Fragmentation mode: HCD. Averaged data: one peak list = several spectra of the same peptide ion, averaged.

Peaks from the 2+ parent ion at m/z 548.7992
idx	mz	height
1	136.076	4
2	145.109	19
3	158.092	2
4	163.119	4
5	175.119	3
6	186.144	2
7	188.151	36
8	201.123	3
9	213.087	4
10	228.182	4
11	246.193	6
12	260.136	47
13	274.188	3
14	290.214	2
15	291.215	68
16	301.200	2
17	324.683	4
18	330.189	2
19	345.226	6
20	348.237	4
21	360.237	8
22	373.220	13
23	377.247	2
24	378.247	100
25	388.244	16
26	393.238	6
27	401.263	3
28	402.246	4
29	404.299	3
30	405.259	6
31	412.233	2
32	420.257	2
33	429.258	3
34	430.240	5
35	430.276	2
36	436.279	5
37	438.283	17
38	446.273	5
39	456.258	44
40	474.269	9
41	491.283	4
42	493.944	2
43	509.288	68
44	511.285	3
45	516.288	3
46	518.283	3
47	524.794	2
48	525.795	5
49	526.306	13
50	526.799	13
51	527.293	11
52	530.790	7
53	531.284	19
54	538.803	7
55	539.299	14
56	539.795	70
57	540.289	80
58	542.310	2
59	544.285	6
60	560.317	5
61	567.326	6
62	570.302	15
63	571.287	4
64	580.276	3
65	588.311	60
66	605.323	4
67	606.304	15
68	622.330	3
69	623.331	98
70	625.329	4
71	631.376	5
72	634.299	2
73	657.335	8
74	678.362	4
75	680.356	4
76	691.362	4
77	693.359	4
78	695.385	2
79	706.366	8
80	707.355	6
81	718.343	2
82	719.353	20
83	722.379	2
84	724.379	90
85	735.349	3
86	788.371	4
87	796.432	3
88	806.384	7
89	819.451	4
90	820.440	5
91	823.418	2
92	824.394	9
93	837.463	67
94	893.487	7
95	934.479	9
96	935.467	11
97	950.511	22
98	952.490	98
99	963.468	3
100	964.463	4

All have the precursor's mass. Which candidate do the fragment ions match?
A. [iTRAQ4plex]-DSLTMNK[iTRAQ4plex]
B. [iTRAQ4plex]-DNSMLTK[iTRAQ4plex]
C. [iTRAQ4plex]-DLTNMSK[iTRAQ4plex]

Answer: C

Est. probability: 99%
Ions assigned: 291.215 (y1), 378.247 (y2), 509.288 (y3), 623.331 (y4), 724.379 (y5), 837.463 (y6), 260.136 (b1), 373.220 (b2), 474.269 (b3), 588.311 (b4), 719.353 (b5), 806.384 (b6), 274.188 (y1-NH3), 360.237 (y2-H2O), 491.283 (y3-H2O), 605.323 (y4-H2O), 606.304 (y4-NH3), 706.366 (y5-H2O), 707.355 (y5-NH3), 819.451 (y6-H2O), 820.440 (y6-NH3), 456.258 (b3-H2O), 570.302 (b4-H2O), 571.287 (b4-NH3), 788.371 (b6-H2O), 345.226 (a2), 446.273 (a3), 560.317 (a4), 691.362 (a5), 539.795 (parent-H2O 2+), 540.289 (parent-NH3 2+), 145.109 (cleaved tag)